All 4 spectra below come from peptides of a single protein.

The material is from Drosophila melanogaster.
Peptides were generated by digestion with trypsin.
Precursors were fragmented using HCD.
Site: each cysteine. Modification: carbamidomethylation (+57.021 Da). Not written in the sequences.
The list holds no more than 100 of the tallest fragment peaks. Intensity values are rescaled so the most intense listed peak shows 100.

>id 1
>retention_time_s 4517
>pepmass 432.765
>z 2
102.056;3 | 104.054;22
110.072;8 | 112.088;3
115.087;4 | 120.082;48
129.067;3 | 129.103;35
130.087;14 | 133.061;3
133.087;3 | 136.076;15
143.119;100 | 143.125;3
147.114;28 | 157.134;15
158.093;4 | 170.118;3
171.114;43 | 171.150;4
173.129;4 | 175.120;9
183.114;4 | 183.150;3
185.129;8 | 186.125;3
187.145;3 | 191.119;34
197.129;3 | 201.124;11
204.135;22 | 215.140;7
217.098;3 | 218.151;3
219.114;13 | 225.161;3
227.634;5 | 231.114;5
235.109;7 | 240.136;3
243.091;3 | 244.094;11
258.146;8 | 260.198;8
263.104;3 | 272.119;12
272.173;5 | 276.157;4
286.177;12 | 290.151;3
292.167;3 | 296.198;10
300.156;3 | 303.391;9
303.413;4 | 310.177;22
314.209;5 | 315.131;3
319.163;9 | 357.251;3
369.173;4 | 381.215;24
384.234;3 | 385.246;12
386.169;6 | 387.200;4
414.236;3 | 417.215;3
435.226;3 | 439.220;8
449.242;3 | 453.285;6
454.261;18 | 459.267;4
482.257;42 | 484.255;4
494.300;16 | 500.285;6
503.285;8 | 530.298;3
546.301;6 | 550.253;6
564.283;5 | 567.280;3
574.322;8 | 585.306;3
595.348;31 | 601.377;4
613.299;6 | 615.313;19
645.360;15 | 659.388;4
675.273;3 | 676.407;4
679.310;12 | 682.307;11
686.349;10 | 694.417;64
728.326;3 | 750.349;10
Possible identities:
1) AVVTIAYK, 0.99
Peak identities:
m/z 129.103: y1-H2O
m/z 130.087: y1-NH3
m/z 136.076: Y immonium
m/z 143.119: a2
m/z 147.114: y1
m/z 171.114: b2
m/z 286.177: internal-TIA
m/z 292.167: y2-H2O
m/z 296.198: internal-VTI-H2O
m/z 310.177: y2
m/z 314.209: internal-VTI
m/z 381.215: y3
m/z 385.246: internal-VTIA
m/z 449.242: internal-TIAY
m/z 494.300: y4
m/z 595.348: y5
m/z 676.407: y6-H2O
m/z 694.417: y6

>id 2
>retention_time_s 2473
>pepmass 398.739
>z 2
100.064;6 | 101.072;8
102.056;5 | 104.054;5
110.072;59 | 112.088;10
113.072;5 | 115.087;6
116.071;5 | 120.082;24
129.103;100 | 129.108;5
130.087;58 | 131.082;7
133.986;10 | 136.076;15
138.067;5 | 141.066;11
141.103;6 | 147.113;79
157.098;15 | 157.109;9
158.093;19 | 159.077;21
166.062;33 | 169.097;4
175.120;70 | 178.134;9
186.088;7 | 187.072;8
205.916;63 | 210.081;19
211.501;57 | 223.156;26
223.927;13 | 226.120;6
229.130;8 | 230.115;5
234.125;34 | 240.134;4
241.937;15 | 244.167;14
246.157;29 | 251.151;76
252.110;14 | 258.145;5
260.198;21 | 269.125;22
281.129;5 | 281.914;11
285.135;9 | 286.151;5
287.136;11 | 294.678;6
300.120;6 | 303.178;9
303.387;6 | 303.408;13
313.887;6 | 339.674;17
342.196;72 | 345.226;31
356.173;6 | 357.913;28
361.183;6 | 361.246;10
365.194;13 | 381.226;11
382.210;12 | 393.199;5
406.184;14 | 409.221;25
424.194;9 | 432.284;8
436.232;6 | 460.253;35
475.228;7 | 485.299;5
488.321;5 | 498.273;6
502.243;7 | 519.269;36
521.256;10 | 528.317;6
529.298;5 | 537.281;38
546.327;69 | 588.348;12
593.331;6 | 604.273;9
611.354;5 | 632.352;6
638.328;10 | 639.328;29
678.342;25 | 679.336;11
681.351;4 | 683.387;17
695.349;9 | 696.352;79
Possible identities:
1) LHNATIK, 0.99
Peak identities:
m/z 110.072: H immonium
m/z 129.103: y1-H2O
m/z 130.087: y1-NH3
m/z 147.113: y1
m/z 223.156: a2
m/z 251.151: b2
m/z 260.198: y2
m/z 269.125: internal-NAT-H2O
m/z 287.136: internal-NAT
m/z 342.196: y6 2+
m/z 361.246: y3
m/z 365.194: b3
m/z 424.194: internal-HNAT
m/z 432.284: y4
m/z 436.232: b4
m/z 519.269: b5-H2O
m/z 528.317: y5-H2O
m/z 529.298: y5-NH3
m/z 537.281: b5
m/z 546.327: y5
m/z 632.352: b6-H2O
m/z 683.387: y6

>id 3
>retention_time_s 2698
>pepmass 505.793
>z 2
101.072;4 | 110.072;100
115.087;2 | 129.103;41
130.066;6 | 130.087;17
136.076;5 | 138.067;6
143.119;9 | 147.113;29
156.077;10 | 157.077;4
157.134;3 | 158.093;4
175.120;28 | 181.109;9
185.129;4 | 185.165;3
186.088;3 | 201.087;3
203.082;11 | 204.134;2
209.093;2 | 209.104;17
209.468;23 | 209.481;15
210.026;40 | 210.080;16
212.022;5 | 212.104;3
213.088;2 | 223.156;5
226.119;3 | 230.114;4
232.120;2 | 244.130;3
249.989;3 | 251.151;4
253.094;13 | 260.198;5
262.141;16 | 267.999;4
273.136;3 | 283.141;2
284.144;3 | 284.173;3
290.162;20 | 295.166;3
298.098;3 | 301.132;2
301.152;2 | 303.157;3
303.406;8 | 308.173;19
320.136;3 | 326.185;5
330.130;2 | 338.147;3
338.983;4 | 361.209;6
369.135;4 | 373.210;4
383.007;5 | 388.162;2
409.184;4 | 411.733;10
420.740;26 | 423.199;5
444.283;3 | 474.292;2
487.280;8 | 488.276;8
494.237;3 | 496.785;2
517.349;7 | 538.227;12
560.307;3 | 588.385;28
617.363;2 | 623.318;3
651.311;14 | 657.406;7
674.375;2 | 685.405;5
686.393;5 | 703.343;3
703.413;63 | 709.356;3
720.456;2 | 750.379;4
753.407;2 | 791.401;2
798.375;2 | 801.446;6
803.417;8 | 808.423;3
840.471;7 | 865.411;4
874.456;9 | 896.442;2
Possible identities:
1) GLHN(+0.98)ATIKR, 0.98
Peak identities:
m/z 110.072: H immonium
m/z 143.119: a2
m/z 158.093: y1-NH3
m/z 175.120: y1
m/z 212.104: b4 2+
m/z 290.162: b3-H2O
m/z 308.173: b3
m/z 411.733: y7-H2O 2+
m/z 420.740: y7 2+
m/z 423.199: b4
m/z 494.237: b5
m/z 496.785: precursor-H2O 2+
m/z 517.349: y4
m/z 588.385: y5
m/z 685.405: y6-H2O
m/z 686.393: y6-NH3
m/z 703.413: y6
m/z 840.471: y7

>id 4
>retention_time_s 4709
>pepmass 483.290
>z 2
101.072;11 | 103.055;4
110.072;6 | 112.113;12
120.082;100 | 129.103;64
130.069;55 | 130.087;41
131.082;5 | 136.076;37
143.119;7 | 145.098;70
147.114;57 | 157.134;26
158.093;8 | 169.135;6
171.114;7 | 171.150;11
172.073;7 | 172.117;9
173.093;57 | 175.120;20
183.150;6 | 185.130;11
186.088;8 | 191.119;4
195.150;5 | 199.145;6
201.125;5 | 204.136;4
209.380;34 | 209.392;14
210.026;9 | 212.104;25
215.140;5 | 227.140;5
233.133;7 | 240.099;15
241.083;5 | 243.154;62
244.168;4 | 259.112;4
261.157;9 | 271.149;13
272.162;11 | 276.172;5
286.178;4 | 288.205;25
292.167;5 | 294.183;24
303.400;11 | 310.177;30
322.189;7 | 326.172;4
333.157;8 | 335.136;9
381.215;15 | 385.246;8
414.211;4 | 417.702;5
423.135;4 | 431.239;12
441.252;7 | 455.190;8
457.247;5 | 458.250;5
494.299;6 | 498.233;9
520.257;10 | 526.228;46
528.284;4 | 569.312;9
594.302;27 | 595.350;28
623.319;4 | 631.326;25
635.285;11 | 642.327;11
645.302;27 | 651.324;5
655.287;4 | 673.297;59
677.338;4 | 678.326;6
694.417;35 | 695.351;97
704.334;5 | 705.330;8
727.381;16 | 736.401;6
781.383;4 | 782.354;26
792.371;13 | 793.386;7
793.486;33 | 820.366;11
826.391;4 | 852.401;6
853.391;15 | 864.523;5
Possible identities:
1) TAVVTIAYK, 0.99
Peak identities:
m/z 129.103: y1-H2O
m/z 130.087: y1-NH3
m/z 136.076: Y immonium
m/z 145.098: a2
m/z 147.114: y1
m/z 173.093: b2
m/z 244.168: a3
m/z 272.162: b3
m/z 286.178: internal-TIA
m/z 292.167: y2-H2O
m/z 310.177: y2
m/z 381.215: y3
m/z 385.246: internal-VTIA
m/z 494.299: y4
m/z 595.350: y5
m/z 694.417: y6
m/z 793.486: y7
m/z 864.523: y8

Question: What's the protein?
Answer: Cyclope, isoform A (cype, Q9VMS1).

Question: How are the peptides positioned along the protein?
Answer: GLHNATIKR (16-24), LHNATIK (17-23), TAVVTIAYK (33-41), AVVTIAYK (34-41).

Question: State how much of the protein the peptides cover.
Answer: 18 of its 77 residues (23%).